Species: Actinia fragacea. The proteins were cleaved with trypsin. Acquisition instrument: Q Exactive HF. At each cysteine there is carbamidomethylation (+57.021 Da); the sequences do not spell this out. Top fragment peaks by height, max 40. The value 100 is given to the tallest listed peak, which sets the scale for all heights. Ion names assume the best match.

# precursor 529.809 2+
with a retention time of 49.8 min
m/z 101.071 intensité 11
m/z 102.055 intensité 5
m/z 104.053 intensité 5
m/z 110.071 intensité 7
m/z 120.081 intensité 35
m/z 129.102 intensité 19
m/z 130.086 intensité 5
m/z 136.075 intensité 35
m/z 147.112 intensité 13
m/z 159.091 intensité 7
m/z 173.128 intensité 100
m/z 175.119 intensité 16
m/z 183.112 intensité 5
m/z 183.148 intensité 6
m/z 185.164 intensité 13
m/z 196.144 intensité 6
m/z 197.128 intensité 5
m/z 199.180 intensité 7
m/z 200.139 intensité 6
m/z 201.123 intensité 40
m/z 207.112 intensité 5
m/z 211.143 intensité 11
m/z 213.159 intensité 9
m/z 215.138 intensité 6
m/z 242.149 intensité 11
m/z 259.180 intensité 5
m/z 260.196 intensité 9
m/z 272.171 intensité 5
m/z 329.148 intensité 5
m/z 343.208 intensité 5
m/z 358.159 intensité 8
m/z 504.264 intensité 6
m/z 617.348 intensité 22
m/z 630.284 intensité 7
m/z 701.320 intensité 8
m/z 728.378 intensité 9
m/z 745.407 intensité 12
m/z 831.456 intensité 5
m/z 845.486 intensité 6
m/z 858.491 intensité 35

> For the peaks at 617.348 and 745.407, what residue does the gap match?
The gap comes to 128.059. The residue that fits is glutamine (Q), residue mass 128.059.

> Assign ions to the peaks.
147.112 [y1+ +K]; 260.196 [y2+ +L]; 504.264 [y4+ +DE]; 617.348 [y5+ +L]; 745.407 [y6+ +Q]; 858.491 [y7+ +L]; 201.123 [b2+ +TV]; 129.102 [y1-H2O+]; 130.086 [y1-NH3+]; 728.378 [y6-NH3+]; 183.112 [b2-H2O+]; 173.128 [a2+]; 185.164 [internal-VL-CO]; 213.159 [internal-VL]; 242.149 [internal-LQ]; 358.159 [internal-LDE]; 101.071 [imm Q]; 102.055 [imm E]

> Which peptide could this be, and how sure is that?
TVLQLDELK - 99%

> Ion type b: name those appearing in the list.
b2.

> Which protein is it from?
Exosome RNA helicase MTR4 (LOC116289174, A0A6P8HH67, Actinia tenebrosa), residues 837 to 845.